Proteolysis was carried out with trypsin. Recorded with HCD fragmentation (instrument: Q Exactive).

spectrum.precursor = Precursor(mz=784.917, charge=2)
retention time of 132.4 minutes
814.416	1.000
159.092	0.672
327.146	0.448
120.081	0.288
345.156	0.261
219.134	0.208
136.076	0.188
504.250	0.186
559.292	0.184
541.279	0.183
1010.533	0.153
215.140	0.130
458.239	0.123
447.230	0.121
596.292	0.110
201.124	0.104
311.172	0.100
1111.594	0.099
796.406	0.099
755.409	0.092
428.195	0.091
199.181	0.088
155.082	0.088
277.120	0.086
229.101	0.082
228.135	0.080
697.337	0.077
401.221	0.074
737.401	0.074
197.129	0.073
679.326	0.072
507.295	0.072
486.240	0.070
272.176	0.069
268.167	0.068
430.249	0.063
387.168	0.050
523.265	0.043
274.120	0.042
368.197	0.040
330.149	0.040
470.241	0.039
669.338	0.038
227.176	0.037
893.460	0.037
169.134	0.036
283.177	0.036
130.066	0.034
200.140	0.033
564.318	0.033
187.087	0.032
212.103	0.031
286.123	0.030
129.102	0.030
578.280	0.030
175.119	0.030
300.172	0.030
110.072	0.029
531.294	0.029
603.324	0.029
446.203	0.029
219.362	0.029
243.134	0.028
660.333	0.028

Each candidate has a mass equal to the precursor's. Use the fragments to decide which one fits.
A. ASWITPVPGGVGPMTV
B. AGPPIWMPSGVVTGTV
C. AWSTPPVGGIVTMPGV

Answer: A

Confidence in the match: firm
Peak annotations: 155.082 -> int. PG | 159.092 -> imm. W | 169.134 -> int. PV-CO | 197.129 -> int. PV | 201.124 -> y2-H2O | 212.103 -> int. PGG | 215.140 -> int. IT | 219.134 -> y2 | 229.101 -> int. PM | 272.176 -> int. WI-CO | 274.120 -> int. SW | 286.123 -> int. GPM | 300.172 -> int. WI | 311.172 -> int. VPGG | 327.146 -> b3-H2O | 330.149 -> int. PMT | 345.156 -> b3 | 368.197 -> int. PGGVG | 387.168 -> int. GPMT | 401.221 -> int. WIT | 430.249 -> a4 | 447.230 -> y4 | 458.239 -> b4 | 486.240 -> y5-H2O | 504.250 -> y5 | 507.295 -> int. PVPGGV | 531.294 -> a5 | 541.279 -> b5-H2O | 559.292 -> b5 | 603.324 -> y6 | 660.333 -> y7 | 737.401 -> b7-H2O | 755.409 -> b7 | 796.406 -> y9-H2O | 814.416 -> y9 | 1010.533 -> y11 | 1111.594 -> y12